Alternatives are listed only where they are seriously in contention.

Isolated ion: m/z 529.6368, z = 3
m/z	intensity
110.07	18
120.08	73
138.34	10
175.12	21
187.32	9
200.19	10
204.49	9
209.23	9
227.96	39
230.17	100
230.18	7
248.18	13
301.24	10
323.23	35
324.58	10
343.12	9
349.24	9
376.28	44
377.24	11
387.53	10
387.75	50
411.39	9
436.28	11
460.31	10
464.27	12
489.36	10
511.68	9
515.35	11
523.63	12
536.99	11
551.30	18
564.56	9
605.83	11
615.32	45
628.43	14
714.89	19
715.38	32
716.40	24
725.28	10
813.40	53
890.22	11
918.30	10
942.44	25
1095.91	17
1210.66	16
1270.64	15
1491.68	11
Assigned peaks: y1 (376.28), y3++ (323.23), y4++ (387.75), y8 (1210.66), y8++ (605.83), b1 (377.24), b2 (464.27), b3 (551.30), b5 (813.40), b6 (942.44), y2-NH3 (515.35), y3-NH3 (628.43), a1 (349.24), a2 (436.28), p-H2O+++ (523.63), immonium F (120.08), cleaved tag (230.17)
Suggested sequence: (+229.16)-FSSFDEIRK(+229.16) 99%
Modified residues: a TMT 6/10/11-plex tag on the N-terminus and a TMT 6/10/11-plex tag on K9 | Theoretical neutral mass: 1585.8870 Da | Matched intensity: 54% | Observed mass: 1585.889 Da | Stretches of unproven order: F4-D5, I7-R8

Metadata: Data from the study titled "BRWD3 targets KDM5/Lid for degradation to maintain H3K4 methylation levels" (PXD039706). The sample is from Drosophila melanogaster. Sample conditions: material: embryos; time: 18-24 h after egg laying; extract: anti-HA immunoprecipitation; mixed conditions: BRWD3-HA IP and Oregon-R control IP, 3 replicates each. Proteins were subjected to digestion with trypsin. The spectra come from Orbitrap Fusion, and fragmentation was by HCD.